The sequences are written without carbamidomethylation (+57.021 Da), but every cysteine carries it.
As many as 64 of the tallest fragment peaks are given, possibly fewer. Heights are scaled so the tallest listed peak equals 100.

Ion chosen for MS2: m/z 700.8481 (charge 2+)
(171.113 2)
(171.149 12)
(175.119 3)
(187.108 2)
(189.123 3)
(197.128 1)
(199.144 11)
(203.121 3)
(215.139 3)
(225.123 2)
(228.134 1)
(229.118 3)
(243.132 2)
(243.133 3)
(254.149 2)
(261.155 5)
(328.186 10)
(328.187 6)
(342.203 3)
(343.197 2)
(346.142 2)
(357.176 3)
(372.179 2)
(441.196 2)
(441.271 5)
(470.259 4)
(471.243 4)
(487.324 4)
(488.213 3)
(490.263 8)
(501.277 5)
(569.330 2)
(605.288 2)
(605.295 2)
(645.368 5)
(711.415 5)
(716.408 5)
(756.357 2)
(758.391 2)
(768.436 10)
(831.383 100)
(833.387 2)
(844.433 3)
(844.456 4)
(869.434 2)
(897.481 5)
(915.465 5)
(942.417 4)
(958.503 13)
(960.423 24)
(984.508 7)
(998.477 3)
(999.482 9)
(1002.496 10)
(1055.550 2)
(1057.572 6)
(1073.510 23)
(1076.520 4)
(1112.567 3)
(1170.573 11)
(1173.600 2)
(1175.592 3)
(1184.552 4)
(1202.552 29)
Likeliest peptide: VVELEPEDSVER - 0.99
Error: -1.0 ppm
Matched intensity: 58%
Bonds covered: 7 of 11
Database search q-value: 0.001
Organism: Schaalia odontolytica
Neutral mass: 1399.682 Da
Order not fixed by the main ion series: P6-E7, S9-E11
Identified fragments: 171.15 (a2+); 175.12 (y1+); 187.11 (internal SV); 199.14 (b2+); 215.14 (internal EL-CO); 225.12 (internal EL-H2O); 229.12 (internal VE); 243.13 (internal EL); 328.19 (b3+); 342.20 (internal VEL); 372.18 (internal ELE); 441.27 (b4+); 471.24 (internal VELE); 490.26 (y4+); 605.29 (y5+); 831.38 (y7+); 942.42 (y8-H2O+); 960.42 (y8+); 1073.51 (y9+); 1184.55 (y10-H2O+); 1202.55 (y10+)

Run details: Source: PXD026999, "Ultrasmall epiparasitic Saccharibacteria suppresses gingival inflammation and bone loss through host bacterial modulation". The sample analysed here came from Schaalia odontolytica. Experimental condition: material: cell wall; medium: brain heart infusion (BHI) broth; time: 24 h growth; extract: mutanolysin-released cell wall proteins. enzyme=trypsin. Instrument | Orbitrap Fusion.